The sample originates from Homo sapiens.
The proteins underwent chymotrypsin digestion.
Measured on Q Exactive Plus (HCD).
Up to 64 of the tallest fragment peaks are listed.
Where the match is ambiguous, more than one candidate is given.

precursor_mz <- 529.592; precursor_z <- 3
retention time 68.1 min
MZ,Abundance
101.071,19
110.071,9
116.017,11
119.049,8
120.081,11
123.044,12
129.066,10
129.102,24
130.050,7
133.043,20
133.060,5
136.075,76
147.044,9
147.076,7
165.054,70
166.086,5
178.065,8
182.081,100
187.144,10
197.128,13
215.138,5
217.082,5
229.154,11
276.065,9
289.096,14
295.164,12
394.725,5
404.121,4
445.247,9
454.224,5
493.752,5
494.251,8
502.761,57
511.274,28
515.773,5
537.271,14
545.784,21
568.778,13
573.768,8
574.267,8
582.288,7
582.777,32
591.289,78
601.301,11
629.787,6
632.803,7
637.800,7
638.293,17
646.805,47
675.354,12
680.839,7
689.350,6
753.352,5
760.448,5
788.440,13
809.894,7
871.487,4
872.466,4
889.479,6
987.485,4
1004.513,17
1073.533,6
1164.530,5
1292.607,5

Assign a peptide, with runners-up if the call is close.
KDRFQLTDC[+57.0215]QIY
Confidence: 99%

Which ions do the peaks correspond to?
y1 at 182.081 | y2 at 295.164 | b5 at 675.354 | b6 at 788.440 | b6++ at 394.725 | b7 at 889.479 | b7++ at 445.247 | b8 at 1004.513 | b8++ at 502.761 | b9++ at 582.777 | b10 at 1292.607 | b10++ at 646.805 | b7-H2O at 871.487 | b7-NH3 at 872.466 | b8-NH3 at 987.485 | b8-H2O++ at 493.752 | b8-NH3++ at 494.251 | b9-H2O++ at 573.768 | b9-NH3++ at 574.267 | b10-H2O++ at 637.800 | b10-NH3++ at 638.293 | a6 at 760.448 | int(LT-CO) at 187.144 | int(LT-H2O) at 197.128 | int(LT) at 215.138 | int(TD) at 217.082 | int(DC[+57.0215]) at 276.065 | int(C[+57.0215]Q) at 289.096 | int(DC[+57.0215]Q) at 404.121 | Q immonium at 101.071 | F immonium at 120.081 | C(cam) immonium at 133.043 | Y immonium at 136.075

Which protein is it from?
Dihydropyrimidinase-related protein 2 (DPYSL2, Q16555), residues 171 to 182.

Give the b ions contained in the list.
b5, b6, b7, b8, b9 and b10.